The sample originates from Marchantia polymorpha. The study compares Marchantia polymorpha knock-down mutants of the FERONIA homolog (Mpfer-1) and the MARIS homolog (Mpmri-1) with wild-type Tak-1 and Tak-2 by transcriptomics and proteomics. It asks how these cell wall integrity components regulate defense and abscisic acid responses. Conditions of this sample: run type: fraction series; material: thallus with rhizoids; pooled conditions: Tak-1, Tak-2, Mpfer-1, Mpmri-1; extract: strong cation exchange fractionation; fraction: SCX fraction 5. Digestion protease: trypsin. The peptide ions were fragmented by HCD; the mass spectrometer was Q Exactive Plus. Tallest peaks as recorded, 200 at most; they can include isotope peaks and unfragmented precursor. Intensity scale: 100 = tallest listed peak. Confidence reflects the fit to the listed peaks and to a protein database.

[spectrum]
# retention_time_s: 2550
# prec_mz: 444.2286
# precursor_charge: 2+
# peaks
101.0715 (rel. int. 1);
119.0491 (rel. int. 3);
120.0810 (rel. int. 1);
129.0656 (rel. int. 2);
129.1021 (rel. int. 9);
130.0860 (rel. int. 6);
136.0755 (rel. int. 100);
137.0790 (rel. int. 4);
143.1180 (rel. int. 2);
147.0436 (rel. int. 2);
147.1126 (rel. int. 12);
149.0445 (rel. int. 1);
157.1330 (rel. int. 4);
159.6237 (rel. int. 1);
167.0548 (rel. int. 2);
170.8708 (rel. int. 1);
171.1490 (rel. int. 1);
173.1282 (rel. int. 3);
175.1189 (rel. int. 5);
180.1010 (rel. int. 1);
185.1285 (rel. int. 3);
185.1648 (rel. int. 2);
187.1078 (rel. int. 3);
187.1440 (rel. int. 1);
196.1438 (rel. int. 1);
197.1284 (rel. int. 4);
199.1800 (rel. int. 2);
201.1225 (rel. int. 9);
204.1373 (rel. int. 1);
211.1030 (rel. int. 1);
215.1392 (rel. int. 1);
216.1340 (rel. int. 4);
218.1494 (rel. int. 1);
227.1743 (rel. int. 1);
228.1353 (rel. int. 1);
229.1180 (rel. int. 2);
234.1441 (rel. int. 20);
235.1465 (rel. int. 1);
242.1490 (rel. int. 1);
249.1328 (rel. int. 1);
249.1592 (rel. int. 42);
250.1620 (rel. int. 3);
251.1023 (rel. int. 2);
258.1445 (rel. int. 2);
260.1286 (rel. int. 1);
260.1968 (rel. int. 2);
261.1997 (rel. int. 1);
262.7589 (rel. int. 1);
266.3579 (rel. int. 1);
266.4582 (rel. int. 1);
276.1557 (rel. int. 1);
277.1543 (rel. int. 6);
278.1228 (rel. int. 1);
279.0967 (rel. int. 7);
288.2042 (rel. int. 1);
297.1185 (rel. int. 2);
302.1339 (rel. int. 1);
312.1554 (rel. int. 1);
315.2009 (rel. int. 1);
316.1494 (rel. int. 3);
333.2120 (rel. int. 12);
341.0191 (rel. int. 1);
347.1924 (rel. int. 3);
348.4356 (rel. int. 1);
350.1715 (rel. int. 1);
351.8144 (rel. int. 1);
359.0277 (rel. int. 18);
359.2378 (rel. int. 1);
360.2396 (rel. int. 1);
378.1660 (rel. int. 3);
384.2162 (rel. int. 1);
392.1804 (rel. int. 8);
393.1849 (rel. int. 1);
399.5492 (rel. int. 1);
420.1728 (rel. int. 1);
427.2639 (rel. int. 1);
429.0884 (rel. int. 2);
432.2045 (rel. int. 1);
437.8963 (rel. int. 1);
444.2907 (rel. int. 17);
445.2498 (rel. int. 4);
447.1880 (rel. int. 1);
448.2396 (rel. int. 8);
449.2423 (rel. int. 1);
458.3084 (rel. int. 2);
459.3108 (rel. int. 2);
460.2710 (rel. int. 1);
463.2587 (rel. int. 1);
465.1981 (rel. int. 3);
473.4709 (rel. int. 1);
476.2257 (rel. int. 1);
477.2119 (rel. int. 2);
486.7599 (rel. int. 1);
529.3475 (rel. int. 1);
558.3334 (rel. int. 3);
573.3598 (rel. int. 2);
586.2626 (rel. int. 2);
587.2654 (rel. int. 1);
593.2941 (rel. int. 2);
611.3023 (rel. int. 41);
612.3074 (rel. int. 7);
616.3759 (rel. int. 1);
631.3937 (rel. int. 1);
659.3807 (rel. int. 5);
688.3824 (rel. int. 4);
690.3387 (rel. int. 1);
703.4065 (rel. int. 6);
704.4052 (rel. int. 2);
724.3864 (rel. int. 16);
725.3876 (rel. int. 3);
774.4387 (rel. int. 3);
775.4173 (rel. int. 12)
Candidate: YLYDVSK (99%)
Modifications: none; Formula: C42H62N8O13; Calculated monoisotopic mass: 886.4436 Da; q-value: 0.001; Protein's organism: Marchantia polymorpha; Observed mass: 886.443 Da; Order taken from the database: none
Fragment matches: 136.0755 (imm. Y), 249.1592 (a2), 611.3023 (y5), 234.1441 (y2), 724.3864 (y6), 147.1126 (y1), 333.2120 (y3), 129.1021 (y1-H2O), 448.2396 (y4), 392.1804 (int. LYD), 279.0967 (int. YD), 612.3074 (y5 M+1), 277.1543 (b2), 130.0860 (y1-NH3), 216.1340 (y2-H2O), 137.0790 (imm. Y M+1), 250.1620 (a2 M+1), 187.1078 (int. VS), 378.1660 (int. YDV), 465.1981 (int. YDVS), 725.3876 (y6 M+1), 593.2941 (y5-H2O), 251.1023 (int. YD-CO), 315.2009 (y3-H2O), 302.1339 (int. DVS), 449.2423 (y4 M+1), 393.1849 (int. LYD M+1), 235.1465 (y2 M+1)
Further peaks fit a co-eluting peptide: ISDLIAEK/2 at m/z 444.76, with 201.1225 (b2), 276.1557 (y2), 316.1494 (b3), 347.1924 (y3), 573.3598 (y5), 688.3824 (y6), 775.4173 (y7)